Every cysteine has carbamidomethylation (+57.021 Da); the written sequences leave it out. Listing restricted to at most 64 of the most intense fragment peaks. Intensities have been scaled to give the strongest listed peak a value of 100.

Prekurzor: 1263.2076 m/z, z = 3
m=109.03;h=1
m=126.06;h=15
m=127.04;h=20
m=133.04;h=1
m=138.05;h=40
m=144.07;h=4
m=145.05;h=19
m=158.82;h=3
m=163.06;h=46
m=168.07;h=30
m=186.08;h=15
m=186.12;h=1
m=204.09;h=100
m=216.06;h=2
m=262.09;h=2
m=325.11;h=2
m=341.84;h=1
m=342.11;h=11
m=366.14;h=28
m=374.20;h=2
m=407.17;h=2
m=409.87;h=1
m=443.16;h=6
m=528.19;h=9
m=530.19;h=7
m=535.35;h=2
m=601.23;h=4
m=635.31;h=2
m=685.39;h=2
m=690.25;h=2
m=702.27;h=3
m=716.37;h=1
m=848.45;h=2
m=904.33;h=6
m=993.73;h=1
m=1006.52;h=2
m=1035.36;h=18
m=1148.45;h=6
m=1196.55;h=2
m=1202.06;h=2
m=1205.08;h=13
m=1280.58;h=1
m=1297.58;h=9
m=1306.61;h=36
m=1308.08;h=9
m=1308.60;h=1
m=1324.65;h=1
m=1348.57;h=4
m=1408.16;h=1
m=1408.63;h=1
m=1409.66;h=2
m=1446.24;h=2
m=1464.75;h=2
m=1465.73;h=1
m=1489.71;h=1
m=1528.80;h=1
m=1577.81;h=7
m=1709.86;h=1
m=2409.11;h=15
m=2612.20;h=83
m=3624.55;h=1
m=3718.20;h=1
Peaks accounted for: 204.09 -> HexNAc oxonium; 2612.20 -> Y1; 138.05 -> HexNAc fragment oxonium; 1306.61 -> Y1(2+); 168.07 -> HexNAc-2H2O oxonium; 366.14 -> HexHexNAc oxonium; 1035.36 -> y9; 2409.11 -> Y0; 186.08 -> HexNAc-H2O oxonium; 1205.08 -> Y0(2+); 342.11 -> y2; 528.19 -> Hex2HexNAc oxonium; 530.19 -> y4; 443.16 -> y3; 904.33 -> y8; 1148.45 -> y10; 601.23 -> y5; 144.07 -> HexNAc fragment oxonium; 1348.57 -> y12; 702.27 -> y6; 848.45 -> b8; 685.39 -> b7; 374.20 -> b4; 262.09 -> int(TC); 1408.16 -> Y2(2+); 133.04 -> immonium C(cam); 186.12 -> int(GK)
Proposed peptides: {"STGKPTLYN[+1378.4757]VSLIMSDTASTCY": 0.90}
Molecular formula: C155H251N27O77S2; Theoretical neutral mass: 3786.5997 Da; Explained intensity: 73%; Cleavages seen: 12 of 21; Observed mass: 3786.601 Da

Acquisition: Species sampled: Homo sapiens. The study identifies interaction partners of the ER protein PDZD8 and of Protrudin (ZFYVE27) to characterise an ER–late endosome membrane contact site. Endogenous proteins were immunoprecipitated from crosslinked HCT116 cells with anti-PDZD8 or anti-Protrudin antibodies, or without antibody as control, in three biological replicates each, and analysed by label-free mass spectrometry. Sample conditions: strain: HCT116; material: cells; treatment: DSP crosslinking; extract: immunoprecipitation, on-bead tryptic digest. The protease used was trypsin. Data acquired on Q Exactive Plus. Fragment m/z values are singly charged equivalents where a charge could be assigned, and as recorded otherwise.